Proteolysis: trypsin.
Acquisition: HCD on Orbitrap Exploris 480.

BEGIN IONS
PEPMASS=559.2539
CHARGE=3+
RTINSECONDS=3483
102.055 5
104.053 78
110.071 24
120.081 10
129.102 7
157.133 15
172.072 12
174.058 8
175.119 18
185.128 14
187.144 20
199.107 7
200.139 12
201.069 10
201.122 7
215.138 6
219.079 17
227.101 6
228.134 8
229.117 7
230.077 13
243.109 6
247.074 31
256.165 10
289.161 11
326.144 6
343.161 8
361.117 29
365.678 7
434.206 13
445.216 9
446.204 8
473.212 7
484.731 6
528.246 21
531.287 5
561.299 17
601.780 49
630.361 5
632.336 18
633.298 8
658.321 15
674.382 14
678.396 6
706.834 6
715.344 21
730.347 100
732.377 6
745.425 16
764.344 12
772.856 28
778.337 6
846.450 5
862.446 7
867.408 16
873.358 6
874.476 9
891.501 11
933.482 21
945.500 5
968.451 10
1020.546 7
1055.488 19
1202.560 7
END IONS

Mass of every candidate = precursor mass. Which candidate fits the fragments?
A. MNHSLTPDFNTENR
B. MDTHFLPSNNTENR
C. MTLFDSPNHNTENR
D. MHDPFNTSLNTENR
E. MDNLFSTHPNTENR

E. Tally of matched b and y ions: 4 for A, 6 for B, 4 for C, 4 for D and 18 for E.

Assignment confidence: firm
Ions assigned: 175.119 = y1 +R; 289.161 = y2 +N; 633.298 = y5 +NTE; 730.347 = y6 +P; 365.678 = y6++; 867.408 = y7 +H; 434.206 = y7++; 968.451 = y8 +T; 484.731 = y8++; 1055.488 = y9 +S; 528.246 = y9++; 1202.560 = y10 +F; 601.780 = y10++; 658.321 = y11++ +L; 715.344 = y12++ +N; 772.856 = y13++ +D; 247.074 = b2 +MD; 361.117 = b3 +N; 706.834 = y12-NH3++; 764.344 = y13-NH3++; 219.079 = a2; 200.139 = int(NL-CO); 228.134 = int(NL); 230.077 = int(DN); 326.144 = int(STH); 343.161 = int(DNL); 473.212 = int(FSTH); 102.055 = Imm-E; 104.053 = Imm-M; 110.071 = Imm-H; 120.081 = Imm-F
Probable co-eluting peptide: AIAMVTSTPAR (2+, m/z 559.31): 185.128 = b2; 256.165 = b3; 531.287 = y5; 632.336 = y6; 862.446 = y8; 933.482 = y9